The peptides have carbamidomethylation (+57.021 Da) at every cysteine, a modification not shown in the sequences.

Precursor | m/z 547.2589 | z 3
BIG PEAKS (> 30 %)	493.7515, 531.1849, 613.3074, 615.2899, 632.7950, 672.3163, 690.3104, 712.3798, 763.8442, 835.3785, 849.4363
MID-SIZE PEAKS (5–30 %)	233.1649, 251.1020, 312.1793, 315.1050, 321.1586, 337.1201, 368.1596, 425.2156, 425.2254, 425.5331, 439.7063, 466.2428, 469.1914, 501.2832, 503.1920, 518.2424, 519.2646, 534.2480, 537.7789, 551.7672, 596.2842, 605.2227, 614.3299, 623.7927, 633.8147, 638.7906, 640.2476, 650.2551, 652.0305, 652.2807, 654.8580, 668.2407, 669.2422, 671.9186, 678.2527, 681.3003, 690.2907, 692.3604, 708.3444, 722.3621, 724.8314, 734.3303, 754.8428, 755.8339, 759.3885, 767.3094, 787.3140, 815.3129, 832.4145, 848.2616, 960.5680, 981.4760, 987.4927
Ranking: {"LFDYDHHVFQYR": 0.99}
Elemental formula: C78H102N20O20
Error: -1.9 ppm
Intensity explained: 53%
Bonds covered: 8 of 11
Residues the ladder does not order: Y4-D5, Q10-R12
Fragment annotation:
a2: 233.16
y2-17: 321.16
y6^2: 425.23
y3: 466.24
y7^2: 493.75
internal DYDH: 531.18
y4-17: 596.28
y4: 613.31
y9-18^2: 623.79
y9^2: 632.80
y10-18^2: 681.30
y10^2: 690.31
y5: 712.38
y11-18^2: 754.84
y11^2: 763.84
y6-17: 832.41
y6: 849.44

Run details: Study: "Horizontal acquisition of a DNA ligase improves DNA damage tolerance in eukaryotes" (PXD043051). Species sampled: Adineta vaga. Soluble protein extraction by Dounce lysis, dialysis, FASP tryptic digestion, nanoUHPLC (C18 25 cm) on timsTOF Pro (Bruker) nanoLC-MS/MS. The sample: material: whole animal soluble protein extract. Digestion enzyme: trypsin. MS/MS acquired on timsTOF Pro.